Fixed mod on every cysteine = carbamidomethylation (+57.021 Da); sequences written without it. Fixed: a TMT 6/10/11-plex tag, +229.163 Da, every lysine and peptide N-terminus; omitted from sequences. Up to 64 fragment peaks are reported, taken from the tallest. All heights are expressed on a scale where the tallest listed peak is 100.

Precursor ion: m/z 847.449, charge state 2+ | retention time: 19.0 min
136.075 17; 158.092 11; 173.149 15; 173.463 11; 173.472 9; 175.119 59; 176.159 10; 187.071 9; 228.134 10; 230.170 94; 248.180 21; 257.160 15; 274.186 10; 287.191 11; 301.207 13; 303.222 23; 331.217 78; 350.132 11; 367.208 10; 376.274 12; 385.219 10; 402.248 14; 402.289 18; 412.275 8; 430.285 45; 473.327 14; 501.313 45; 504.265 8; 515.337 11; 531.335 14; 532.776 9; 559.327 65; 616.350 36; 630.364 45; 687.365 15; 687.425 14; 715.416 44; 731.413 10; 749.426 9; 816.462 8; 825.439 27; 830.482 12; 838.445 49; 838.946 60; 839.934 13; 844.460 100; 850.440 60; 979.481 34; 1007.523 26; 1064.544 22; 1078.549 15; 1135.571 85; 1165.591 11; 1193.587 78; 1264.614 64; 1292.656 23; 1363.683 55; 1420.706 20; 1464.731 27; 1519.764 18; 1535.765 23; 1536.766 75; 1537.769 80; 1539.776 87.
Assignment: TVEGVEYGEVQVR
Reliability: 0.99
Modified residues: only the fixed ones
Elemental formula: C71[13C]4H121N18[15N]O25
Monoisotopic mass: 1692.8886 Da
Explained intensity: 69%
Cleavages seen: 12 of 12
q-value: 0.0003
Source protein: Dolichyl-diphosphooligosaccharide--protein glycosyltransferase subunit 1 (CTHT_0057180, G0SCG8)
Precursor neutral mass: 1692.883 Da
Interpreted peaks:
imm(Y) 136.075
y1-NH3 158.092
y1 175.119
internal EG 187.071
internal VQ 228.134
intact tag 230.170
y2-NH3 257.160
y2 274.186
a1 303.222
b1 331.217
internal EYG 350.132
y3-NH3 385.219
y3 402.248
a2 402.289
b2-H2O 412.275
b2 430.285
y4 501.313
a3 531.335
b3 559.327
b4 616.350
a5 687.425
b5 715.416
a6 816.462
parent-H2O++ 838.445
parent-H2O++ isotope 838.946
b6 844.460
y7 850.440
y8 979.481
b7 1007.523
b8 1064.544
y9 1078.549
y10 1135.571
a9 1165.591
b9 1193.587
y11 1264.614
b10 1292.656
y12 1363.683
b11 1420.706

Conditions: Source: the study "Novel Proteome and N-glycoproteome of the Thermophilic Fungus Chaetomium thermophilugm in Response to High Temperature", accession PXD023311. Derived from Thermochaetoides thermophila. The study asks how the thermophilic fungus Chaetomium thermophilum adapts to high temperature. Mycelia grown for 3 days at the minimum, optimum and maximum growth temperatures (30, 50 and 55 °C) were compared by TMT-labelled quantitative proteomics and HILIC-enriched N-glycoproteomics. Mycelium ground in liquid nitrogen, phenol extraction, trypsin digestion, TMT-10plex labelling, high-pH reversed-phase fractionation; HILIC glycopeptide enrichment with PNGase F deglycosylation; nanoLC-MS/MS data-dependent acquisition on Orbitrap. Experimental condition: strain: CGMCC 3.17990; material: mycelium; medium: CCM medium; time: 3 days growth; temperature: 30, 50 and 55 °C mixed in one TMT set; fraction: 6. The peptides come from proteins digested with trypsin. Data were collected with HCD fragmentation on Q Exactive Plus.